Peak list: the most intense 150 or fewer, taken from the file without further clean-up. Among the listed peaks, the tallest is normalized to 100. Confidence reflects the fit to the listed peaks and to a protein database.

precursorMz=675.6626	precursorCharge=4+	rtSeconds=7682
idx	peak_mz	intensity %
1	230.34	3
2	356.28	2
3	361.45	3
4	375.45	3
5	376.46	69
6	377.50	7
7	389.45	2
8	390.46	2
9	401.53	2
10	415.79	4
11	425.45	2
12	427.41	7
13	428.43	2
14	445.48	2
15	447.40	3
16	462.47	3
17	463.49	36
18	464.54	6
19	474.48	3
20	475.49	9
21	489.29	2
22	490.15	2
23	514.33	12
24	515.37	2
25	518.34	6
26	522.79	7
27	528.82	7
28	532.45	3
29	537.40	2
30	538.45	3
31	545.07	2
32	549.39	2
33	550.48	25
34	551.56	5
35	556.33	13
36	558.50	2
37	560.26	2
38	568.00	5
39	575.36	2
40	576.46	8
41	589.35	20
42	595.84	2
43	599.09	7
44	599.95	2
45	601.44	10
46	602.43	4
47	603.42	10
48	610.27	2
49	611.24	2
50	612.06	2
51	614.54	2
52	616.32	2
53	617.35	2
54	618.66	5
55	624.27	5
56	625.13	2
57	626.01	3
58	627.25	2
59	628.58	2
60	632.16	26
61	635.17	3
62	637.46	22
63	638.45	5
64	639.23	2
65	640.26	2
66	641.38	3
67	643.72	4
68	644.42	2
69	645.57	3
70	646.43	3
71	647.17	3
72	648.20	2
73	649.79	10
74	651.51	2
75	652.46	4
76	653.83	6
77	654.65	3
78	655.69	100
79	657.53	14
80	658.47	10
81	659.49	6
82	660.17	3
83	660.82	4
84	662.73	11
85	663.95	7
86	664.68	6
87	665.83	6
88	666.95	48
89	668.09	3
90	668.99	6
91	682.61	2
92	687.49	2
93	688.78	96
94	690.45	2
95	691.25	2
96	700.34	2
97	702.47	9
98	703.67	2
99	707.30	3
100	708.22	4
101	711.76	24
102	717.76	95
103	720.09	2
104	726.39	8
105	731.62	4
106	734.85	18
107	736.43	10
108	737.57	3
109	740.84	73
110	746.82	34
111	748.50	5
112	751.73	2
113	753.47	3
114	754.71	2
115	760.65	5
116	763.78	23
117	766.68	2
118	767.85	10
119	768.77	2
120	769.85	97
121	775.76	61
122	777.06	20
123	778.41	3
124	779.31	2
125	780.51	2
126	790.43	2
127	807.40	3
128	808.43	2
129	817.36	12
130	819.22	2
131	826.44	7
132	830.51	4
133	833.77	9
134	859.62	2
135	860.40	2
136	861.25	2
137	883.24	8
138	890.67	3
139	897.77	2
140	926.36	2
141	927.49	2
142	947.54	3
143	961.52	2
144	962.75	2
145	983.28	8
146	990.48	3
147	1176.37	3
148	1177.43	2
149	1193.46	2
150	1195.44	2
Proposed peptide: [TMT6plex]-KK[TMT6plex]PAGPSVSELIVQAVSSSK[TMT6plex] (confidence 45%) or K[TMT6plex]K[TMT6plex]PAGPSVSELIVQAVSSSK[TMT6plex] (confidence 25%)
Measured neutral mass: 2698.621 Da
Interpreted peaks, assuming the first: y1 at 376.46, y1 13C at 377.50, y2 at 463.49, y2 13C at 464.54, y3 at 550.48, y3 13C at 551.56, b12 3+ at 556.33, b13 3+ at 589.35, b14 3+ at 632.16, y4 at 637.46, y4 13C at 638.45, b15 3+ at 655.69, b16 3+ at 688.78, b10-H2O 2+ or b17-H2O 3+ at 711.76, b17 3+ at 717.76, y5 at 736.43, y5 13C at 737.57, b18 3+ at 746.82, b19 3+ at 775.76, b11 2+ at 777.06, b12 2+ at 833.77

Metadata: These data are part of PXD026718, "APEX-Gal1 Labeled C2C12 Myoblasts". Sample source (organism): Mus musculus. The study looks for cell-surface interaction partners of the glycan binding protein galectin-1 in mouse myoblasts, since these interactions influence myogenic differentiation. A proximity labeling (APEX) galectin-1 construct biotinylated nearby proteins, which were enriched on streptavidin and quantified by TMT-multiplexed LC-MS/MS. Sample details: strain: C2C12; material: myoblast cells; treatment: APEX-galectin-1 proximity labeling; extract: streptavidin enrichment of biotinylated proteins. The protease here was trypsin. Instrument: Orbitrap Fusion, CID. Expect fragment mass errors of up to 0.5 m/z.